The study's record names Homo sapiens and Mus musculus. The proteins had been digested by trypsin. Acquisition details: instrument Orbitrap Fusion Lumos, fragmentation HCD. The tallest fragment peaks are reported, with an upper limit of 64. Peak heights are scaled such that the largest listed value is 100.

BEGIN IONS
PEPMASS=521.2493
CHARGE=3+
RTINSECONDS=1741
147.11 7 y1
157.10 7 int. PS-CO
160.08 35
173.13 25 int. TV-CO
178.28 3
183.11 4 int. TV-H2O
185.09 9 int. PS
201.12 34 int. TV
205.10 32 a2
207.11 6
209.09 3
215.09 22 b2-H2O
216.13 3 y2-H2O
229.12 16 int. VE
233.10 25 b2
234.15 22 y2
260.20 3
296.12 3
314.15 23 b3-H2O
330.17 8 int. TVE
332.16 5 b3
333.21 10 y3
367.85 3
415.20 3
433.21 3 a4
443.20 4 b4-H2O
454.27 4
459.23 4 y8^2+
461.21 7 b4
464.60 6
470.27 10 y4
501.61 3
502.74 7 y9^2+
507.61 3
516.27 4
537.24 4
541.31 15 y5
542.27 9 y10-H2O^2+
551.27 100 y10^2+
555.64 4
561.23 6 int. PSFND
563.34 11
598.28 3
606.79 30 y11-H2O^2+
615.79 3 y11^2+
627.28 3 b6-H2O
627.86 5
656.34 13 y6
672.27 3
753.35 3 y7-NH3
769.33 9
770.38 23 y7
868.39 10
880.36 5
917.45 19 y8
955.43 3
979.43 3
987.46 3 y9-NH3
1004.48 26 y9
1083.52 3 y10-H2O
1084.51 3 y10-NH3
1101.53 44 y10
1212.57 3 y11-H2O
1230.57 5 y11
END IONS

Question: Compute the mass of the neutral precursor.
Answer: Mass (neutral) 1560.726 Da, computed as (m/z − 1.00728) × 3.

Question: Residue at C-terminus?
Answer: Lysine, i.e. K.

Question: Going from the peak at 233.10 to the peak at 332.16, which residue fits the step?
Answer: Subtraction gives 99.06, which matches the residue mass of valine (V) (99.07).

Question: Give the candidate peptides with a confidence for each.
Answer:
  MTVEPSFNDAHVSK (confidence 0.99)

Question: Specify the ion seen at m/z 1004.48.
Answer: The peak at m/z 1004.48 is y9: the last 9 residues (SFNDAHVSK), charge 1+.

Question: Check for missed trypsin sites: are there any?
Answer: No, none.

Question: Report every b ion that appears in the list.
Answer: b2, b3 and b4.